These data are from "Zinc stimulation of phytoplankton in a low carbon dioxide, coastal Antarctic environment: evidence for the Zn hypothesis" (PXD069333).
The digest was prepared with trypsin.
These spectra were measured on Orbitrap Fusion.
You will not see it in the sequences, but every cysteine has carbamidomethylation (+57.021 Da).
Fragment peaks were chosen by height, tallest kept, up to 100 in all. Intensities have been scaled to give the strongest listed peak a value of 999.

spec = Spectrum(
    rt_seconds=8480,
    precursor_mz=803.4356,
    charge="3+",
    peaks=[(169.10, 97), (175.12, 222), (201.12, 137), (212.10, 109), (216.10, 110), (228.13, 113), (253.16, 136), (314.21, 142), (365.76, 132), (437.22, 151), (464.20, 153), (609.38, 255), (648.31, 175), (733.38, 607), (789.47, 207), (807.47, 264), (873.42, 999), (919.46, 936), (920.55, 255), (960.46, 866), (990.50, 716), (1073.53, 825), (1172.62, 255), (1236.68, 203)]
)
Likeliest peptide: LRPLEPTLSTQVISPQALECR (confidence 99%)
Mass error: -1.8 ppm | Intensity explained: 65% | Bonds covered: 10 of 20
Peak identities: y7 (873.42); y8 (960.46); y9 (1073.53); b7 (807.47); b5 (609.38); b8 (920.55); y10 (1172.62); y1 (175.12); b7-18 (789.47); b11 (1236.68); y5 (648.31); y3 (464.20); y7^2+ (437.22); internal LS (201.12); b2-17 (253.16); internal QV (228.13)